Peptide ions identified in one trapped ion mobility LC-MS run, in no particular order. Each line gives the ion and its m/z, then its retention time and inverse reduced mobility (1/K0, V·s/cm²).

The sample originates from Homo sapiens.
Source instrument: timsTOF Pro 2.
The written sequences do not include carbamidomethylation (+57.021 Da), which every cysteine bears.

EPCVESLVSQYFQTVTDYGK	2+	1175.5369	50.4	1.382
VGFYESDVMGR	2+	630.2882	25.8	1.059
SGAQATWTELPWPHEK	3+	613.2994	34.0	1.001